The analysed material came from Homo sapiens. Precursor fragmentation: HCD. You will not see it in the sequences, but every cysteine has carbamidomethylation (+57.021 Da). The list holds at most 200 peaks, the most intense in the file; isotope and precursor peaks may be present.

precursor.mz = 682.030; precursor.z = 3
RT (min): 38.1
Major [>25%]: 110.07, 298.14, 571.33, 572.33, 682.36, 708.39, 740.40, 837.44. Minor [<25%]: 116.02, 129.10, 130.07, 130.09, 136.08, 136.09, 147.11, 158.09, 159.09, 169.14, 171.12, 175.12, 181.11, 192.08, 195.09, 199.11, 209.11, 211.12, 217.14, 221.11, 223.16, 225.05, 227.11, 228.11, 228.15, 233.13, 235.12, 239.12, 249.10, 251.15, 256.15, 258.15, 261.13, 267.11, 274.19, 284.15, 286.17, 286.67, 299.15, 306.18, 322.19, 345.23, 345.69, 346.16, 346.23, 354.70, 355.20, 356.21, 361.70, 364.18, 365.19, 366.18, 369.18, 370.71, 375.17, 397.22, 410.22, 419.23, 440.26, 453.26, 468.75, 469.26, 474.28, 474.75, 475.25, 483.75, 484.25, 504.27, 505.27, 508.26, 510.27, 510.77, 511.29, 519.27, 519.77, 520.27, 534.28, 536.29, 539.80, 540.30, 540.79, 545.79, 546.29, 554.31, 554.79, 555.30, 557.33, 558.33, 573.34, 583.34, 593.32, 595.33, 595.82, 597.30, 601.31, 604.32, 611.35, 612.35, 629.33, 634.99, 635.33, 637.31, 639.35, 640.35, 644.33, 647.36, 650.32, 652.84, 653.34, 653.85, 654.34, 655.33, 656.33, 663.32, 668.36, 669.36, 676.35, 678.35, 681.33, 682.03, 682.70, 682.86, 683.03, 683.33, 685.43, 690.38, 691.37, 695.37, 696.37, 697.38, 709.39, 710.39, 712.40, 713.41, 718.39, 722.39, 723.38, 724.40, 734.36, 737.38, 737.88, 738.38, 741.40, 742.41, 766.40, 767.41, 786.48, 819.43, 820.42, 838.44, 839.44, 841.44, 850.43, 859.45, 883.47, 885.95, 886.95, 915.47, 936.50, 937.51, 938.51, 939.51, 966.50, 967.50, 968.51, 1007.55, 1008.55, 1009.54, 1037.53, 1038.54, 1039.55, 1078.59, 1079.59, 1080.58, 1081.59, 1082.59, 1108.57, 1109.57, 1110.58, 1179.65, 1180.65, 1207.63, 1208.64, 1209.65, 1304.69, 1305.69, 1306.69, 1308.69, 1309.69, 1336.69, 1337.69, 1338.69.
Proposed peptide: VKAGPWTPEAAVEHPEAVR (prob. 99%)
Calculated monoisotopic mass: 2043.0538 Da | Share of listed intensity explained: 74% | Species: Homo sapiens
Fragment annotation: 175.12 [y1]; 274.19 [y2]; 345.23 [y3]; 474.28 [y4]; 571.33 [y5]; 286.17 [y5++]; 708.39 [y6]; 354.70 [y6++]; 837.44 [y7]; 419.23 [y7++]; 936.50 [y8]; 468.75 [y8++]; 1007.55 [y9]; 504.27 [y9++]; 1078.59 [y10]; 539.80 [y10++]; 1304.69 [y12]; 652.84 [y12++]; 740.40 [b7]; 370.71 [b7++]; 966.50 [b9]; 483.75 [b9++]; 1037.53 [b10]; 519.27 [b10++]; 1108.57 [b11]; 554.79 [b11++]; 1207.63 [b12]; 604.32 [b12++]; 1336.69 [b13]; 737.38 [b14++]; 850.43 [b16++]; 885.95 [b17++]; 158.09 [y1-NH3]; 554.31 [y5-NH3]; 690.38 [y6-H2O]; 691.37 [y6-NH3]; 345.69 [y6-H2O++]; 819.43 [y7-H2O]; 644.33 [y12-NH3++]; 722.39 [b7-H2O]; 820.42 [b8-NH3]; 410.22 [b8-H2O++]; 474.75 [b9-H2O++]; 510.27 [b10-H2O++]; 545.79 [b11-H2O++]; 595.33 [b12-H2O++]; 595.82 [b12-NH3++]; 841.44 [b16-H2O++]; 676.35 [precursor-NH3+++]; 682.03 [precursor+++]; 171.12 [internal AV]; 199.11 [internal TP]; 227.11 [internal PE]; 235.12 [internal HP]; 239.12 [internal EH-CO]; 249.10 [internal EH-H2O]; 267.11 [internal EH]; 298.14 [internal PEA]; 366.18 [internal VEH]; 369.18 [internal PEAA]; 397.22 [internal PEAV]; 597.30 [internal PEAAVE]; 110.07 [imm(H)]; 159.09 [imm(W)]; 228.11 [internal PE 13C]; 286.67 [y5++ 13C]; 299.15 [internal PEA 13C]; 346.23 [y3 13C]; 355.20 [y6++ 13C]; 469.26 [y8++ 13C]; 484.25 [b9++ 13C]; 510.77 [b10-H2O++ 13C]; 519.77 [b10++ 13C]; 540.30 [y10++ 13C]; 546.29 [b11-H2O++ 13C]; 555.30 [b11++ 13C]; 572.33 [y5 13C]; 573.34 [y5 13C2]; 653.34 [y12++ 13C]; 653.85 [y12++ 13C2]; 682.36 [precursor+++ 13C]; 682.70 [precursor+++ 13C2]; 683.03 [precursor+++ 13C3]; 709.39 [y6 13C]; 710.39 [y6 13C2]; 723.38 [b7-H2O 13C]; 737.88 [b14++ 13C]; 738.38 [b14++ 13C2]; 741.40 [b7 13C]; 742.41 [b7 13C2]; 838.44 [y7 13C]; 839.44 [y7 13C2]; 937.51 [y8 13C]; 938.51 [y8 13C2]; 939.51 [y8 13C3]; 967.50 [b9 13C]; 968.51 [b9 13C2]; 1008.55 [y9 13C]; 1009.54 [y9 13C2]; 1038.54 [b10 13C]; 1079.59 [y10 13C]; 1109.57 [b11 13C]; 1110.58 [b11 13C2]; 1208.64 [b12 13C]; 1209.65 [b12 13C2]; 1305.69 [y12 13C]; 1306.69 [y12 13C2]; 1337.69 [b13 13C]; 1338.69 [b13 13C2]